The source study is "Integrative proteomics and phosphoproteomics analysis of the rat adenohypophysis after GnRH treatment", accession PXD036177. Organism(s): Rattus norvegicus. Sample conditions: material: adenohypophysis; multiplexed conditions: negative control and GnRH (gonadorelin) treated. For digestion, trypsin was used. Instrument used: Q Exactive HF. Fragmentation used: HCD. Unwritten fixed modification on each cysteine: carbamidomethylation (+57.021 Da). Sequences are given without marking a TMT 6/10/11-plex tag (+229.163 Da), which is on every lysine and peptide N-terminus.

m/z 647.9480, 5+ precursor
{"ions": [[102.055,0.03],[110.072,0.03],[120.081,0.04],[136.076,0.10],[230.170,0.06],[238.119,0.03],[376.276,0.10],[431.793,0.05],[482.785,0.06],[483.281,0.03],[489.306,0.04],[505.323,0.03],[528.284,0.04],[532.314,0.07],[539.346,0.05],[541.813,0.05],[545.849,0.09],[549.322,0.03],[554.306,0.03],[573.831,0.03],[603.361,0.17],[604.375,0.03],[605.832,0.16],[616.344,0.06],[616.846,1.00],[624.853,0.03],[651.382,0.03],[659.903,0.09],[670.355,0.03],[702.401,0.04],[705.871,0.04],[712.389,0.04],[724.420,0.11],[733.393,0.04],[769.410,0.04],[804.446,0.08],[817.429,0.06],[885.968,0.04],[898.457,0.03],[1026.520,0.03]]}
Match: FKDDVM(+15.99)PGTYCEIDLDKEK
Conf.: 0.99
Modified residues: oxidation on M6
Molecular formula: C132[13C]16H235N27[15N]4O44S2
Share of listed intensity explained: 43%
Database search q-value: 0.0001
Observed mass: 3234.704 Da
Order taken from the database: F1-V5, P7-T9
Marked peaks:
m/z 603.361: y6++
m/z 605.832: b6++
m/z 724.420: y8++
m/z 136.076: imm. Y
m/z 376.276: y1
m/z 659.903: y7++
m/z 545.849: y5++
m/z 804.446: y9++
m/z 532.314: b5++
m/z 230.170: whole tag
m/z 431.793: y3++
m/z 885.968: y10++
m/z 489.306: y4++
m/z 120.081: imm. F
m/z 733.393: b9++
m/z 483.281: y8+++
m/z 102.055: imm. E
m/z 505.323: y2
Looks chimeric with: ATFYGEQVDYYK, 3+, precursor 648.01. Ions: b3 549.322, y3 702.401, b4 712.389, b5 769.410, y4 817.429, b6 898.457